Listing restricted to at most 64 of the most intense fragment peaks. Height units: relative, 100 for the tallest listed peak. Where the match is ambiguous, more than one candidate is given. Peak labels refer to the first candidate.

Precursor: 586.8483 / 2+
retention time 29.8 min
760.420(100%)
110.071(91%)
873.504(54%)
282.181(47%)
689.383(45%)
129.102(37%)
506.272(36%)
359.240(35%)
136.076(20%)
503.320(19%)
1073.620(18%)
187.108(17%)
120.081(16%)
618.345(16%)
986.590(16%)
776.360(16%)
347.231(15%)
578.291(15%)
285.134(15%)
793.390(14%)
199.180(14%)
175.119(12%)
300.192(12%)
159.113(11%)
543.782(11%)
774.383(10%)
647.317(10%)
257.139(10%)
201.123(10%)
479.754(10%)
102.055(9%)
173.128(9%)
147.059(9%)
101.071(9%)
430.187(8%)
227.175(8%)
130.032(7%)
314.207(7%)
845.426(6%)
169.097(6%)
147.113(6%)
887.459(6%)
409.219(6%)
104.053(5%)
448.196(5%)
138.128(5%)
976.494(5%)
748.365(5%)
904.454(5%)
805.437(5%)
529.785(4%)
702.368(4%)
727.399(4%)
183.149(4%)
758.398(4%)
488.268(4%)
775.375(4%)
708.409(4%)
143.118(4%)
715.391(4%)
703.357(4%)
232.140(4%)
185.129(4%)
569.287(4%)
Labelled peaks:
y1 147.113
y3 347.231
y5 503.320
y6 618.345
y7 689.383
y8 760.420
y9 873.504
y10 986.590
y11 1073.620
b2 187.108
b3 300.192
b8 727.399
y1-H2O 129.102
b2-H2O 169.097
b3-H2O 282.181
a2 159.113
int. SL-CO 173.128
int. LA 185.129
int. LL-CO 199.180
int. SL 201.123
int. LL 227.175
int. SLL 314.207
Proposed peptide: VSLLAADGVSLK
Assignment confidence: confident
Mass error: +0.7 ppm | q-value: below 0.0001 | Precursor neutral mass: 1171.682 Da

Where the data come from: Sampled organism(s): Akkermansia muciniphila ATCC BAA-835. Sample conditions: strain: MucT (ATCC BAA-835); material: cells; medium: basal medium; treatment: vehicle control; time: 21 h. For digestion, trypsin was used. How were the spectra acquired? On Orbitrap Exploris 480, using HCD.